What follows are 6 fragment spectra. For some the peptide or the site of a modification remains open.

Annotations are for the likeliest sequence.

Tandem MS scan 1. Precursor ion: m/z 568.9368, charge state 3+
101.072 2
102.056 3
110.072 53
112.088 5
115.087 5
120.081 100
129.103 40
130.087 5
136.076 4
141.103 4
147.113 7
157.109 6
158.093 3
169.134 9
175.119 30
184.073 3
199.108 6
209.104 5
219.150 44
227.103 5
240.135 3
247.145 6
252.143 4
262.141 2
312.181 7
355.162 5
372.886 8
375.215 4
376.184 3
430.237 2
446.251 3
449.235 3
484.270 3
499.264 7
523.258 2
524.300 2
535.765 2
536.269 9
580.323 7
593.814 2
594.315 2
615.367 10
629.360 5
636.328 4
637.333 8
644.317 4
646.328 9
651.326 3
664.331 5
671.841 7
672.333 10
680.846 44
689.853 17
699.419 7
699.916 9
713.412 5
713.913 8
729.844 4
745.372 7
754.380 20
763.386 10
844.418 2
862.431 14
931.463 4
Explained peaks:
101.07 imm Q
110.07 imm H
112.09 imm R-NH3
120.08 imm F
157.11 y1-H2O
158.09 y1-NH3
175.12 y1
199.11 int(PT)
219.15 a2
247.15 b2
312.18 y2
430.24 int(SSVR)
449.24 y3
536.27 y4
593.81 y10-H3PO4++
594.32 y10-H3PO4++ 13C
637.33 y11-H3PO4++
646.33 y5-H2O
664.33 y5
680.85 y12-H3PO4++
729.84 y12++
754.38 y13-H3PO4++
844.42 y7-H2O
862.43 y7
931.46 y8-H3PO4
Best hit: VFSSVRS(+79.97)PTQSHHR
Conf.: fairly high, 90%
Monoisotopic mass: 1703.7893 Da; Precursor mass error: -0.4 ppm; Explained intensity: 61%

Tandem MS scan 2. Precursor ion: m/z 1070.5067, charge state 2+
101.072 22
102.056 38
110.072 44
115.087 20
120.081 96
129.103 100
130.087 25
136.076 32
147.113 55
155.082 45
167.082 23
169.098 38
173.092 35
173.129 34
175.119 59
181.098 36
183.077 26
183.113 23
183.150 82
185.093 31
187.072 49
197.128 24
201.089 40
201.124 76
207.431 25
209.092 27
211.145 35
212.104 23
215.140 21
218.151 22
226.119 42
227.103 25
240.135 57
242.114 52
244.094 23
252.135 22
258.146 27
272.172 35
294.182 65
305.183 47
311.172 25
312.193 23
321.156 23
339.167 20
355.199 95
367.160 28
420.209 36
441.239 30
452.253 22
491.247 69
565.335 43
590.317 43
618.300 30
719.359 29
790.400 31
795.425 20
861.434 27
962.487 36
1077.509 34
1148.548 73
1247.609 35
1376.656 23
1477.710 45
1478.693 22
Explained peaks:
102.06 imm E
129.10 y1-H2O
130.09 y1-NH3
147.11 y1
173.13 a2
183.11 b2-H2O
201.12 b2
218.15 y2
294.18 int(PIT-H2O)
305.18 y3
312.19 int(PIT)
355.20 b4-H3PO4
420.21 y4
441.24 int(PITE)
452.25 b5-H3PO4
491.25 y5
565.34 b6-H3PO4
590.32 y6
719.36 y7
790.40 y8
795.43 b8-H3PO4
861.43 y9
962.49 y10
1077.51 y11
1148.55 y12
1247.61 y13
1376.66 y14
1477.71 y15
1478.69 y15 13C
Best hit: LSAT(+79.97)PITEVADTAAEVADSAK
Conf.: high, 98%
Monoisotopic mass: 2138.9984 Da; Precursor mass error: +0.2 ppm; Explained intensity: 50%

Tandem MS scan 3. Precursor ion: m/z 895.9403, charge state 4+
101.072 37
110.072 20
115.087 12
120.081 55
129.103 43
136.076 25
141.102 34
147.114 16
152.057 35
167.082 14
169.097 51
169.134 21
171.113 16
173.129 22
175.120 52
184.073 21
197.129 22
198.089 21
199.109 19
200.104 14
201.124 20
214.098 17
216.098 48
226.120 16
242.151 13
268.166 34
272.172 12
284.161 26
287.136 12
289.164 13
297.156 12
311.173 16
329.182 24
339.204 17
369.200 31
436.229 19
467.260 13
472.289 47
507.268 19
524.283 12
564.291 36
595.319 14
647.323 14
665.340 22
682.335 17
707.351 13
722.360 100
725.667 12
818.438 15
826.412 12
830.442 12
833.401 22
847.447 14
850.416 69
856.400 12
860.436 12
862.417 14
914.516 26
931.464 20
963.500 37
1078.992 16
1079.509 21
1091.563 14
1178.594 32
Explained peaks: no ion series assigned
Best hit: unidentified

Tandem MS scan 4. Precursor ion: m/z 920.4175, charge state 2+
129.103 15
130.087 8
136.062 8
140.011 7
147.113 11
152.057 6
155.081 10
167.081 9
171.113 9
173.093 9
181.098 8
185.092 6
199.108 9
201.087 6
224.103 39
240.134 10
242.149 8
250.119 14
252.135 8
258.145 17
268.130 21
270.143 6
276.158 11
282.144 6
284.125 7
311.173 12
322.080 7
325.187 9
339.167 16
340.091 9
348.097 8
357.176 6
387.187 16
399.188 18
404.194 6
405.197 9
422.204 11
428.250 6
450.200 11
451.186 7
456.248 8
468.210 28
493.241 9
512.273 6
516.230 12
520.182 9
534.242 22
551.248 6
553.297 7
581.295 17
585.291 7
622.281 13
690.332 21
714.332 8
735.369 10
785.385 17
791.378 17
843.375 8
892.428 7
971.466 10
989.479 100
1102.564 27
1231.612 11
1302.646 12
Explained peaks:
129.10 y1-H2O
130.09 y1-NH3
147.11 y1
155.08 b2-H2O
171.11 int(PT-CO)
173.09 b2
181.10 int(PT-H2O)
199.11 int(PT)
201.09 int(AE)
252.14 int(PTA-H2O)
258.15 y2-H2O
270.14 int(PTA)
276.16 y2
322.08 b3-H2O
339.17 b4-H3PO4
340.09 b3
357.18 int(PTTG)
387.19 y3-H2O
399.19 int(PTAE)
405.20 y3
456.25 int(PTTGV)
512.27 int(PTAEL)
516.23 y4-H2O
520.18 b5-H2O
534.24 y4
585.29 int(PTTGVE)
690.33 y6
785.39 y15-H3PO4++
791.38 y7
892.43 y8
971.47 y9-H2O
989.48 y9
1102.56 y10
1231.61 y11
1302.65 y12
Best hit: ATS(+79.97)PTAELPTTGVEEEK
Conf.: high, 98%
Monoisotopic mass: 1838.8187 Da; Precursor mass error: +1.0 ppm; Explained intensity: 61%

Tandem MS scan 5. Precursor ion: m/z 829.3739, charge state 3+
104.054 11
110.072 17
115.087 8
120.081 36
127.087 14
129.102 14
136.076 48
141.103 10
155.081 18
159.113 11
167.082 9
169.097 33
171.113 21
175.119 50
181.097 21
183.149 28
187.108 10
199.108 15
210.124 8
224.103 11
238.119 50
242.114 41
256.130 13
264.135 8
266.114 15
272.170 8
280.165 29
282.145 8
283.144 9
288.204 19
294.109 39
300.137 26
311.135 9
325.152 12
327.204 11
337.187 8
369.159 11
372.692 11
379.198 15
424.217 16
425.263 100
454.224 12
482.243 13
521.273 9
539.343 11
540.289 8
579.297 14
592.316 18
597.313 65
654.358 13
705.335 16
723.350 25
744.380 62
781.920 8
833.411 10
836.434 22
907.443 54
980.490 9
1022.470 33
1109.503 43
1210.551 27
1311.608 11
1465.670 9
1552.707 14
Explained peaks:
104.05 imm M
110.07 imm H
120.08 imm F
127.09 int(GP-CO)
136.08 imm Y
141.10 int(PA-CO)
155.08 int(GP)
169.10 int(PA)
171.11 int(PT-CO)
175.12 y1
181.10 int(PT-H2O)
199.11 int(PT)
224.10 b3-H2O
238.12 int(GPT-H2O)
242.11 b3
256.13 int(GPT)
283.14 int(YF-CO)
288.20 y2
300.14 int(PAM)
311.14 int(YF)
337.19 b4-H2O
372.69 y6++
424.22 b5-H3PO4
425.26 y3
454.22 y7++
521.27 b6-H3PO4
540.29 y4
579.30 y5-H2O
597.31 y5
723.35 b8-H3PO4
744.38 y6
836.43 b9-H3PO4
907.44 y7
980.49 b11-H3PO4
1022.47 y8
1109.50 y9
1210.55 y10
1311.61 y11
1465.67 y13
1552.71 y14
Best hit: SGPLS(+79.97)PAMLSGPTTSDYFGDHIR
Conf.: fairly high, 95%
Monoisotopic mass: 2485.0985 Da; Precursor mass error: +0.6 ppm; Explained intensity: 75%

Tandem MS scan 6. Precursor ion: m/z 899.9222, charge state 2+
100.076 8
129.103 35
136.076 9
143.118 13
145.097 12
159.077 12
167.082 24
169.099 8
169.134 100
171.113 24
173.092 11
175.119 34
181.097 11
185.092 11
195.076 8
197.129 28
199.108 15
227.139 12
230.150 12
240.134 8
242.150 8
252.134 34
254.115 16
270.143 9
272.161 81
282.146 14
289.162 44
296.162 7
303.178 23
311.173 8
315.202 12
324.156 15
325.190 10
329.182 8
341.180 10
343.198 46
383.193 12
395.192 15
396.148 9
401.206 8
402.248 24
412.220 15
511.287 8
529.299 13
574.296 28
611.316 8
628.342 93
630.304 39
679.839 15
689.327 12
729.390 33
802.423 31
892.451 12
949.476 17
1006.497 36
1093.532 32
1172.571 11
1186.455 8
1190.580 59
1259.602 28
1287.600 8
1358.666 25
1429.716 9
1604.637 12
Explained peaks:
136.08 imm Y
143.12 int(GI-CO)
159.08 b2
167.08 int(PS-H2O)
171.11 int(GI)
175.12 y1
181.10 int(TP-H2O)
185.09 int(PS)
199.11 int(TP)
242.15 int(GIA)
272.16 b3
303.18 y2
315.20 a4
325.19 b4-H2O
343.20 b4
402.25 y3
511.29 b6-H3PO4
611.32 y5-NH3
628.34 y5
630.30 y12-H3PO4++
679.84 y13-H3PO4++
729.39 y6
892.45 y7
949.48 y8
1006.50 y9
1093.53 y10
1172.57 y11-H2O
1190.58 y11
1259.60 y12-H3PO4
1358.67 y13-H3PO4
1429.72 y14-H3PO4
Best hit: TGIAVS(+79.97)PSGGYTPEVQR
Conf.: high, 99%
Monoisotopic mass: 1797.8298 Da; Precursor mass error: +0.0 ppm; Explained intensity: 57%

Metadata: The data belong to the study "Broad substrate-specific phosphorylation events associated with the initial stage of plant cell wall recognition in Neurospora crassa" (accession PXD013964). Sample organism: Neurospora crassa. For these measurements the instrument was Q Exactive.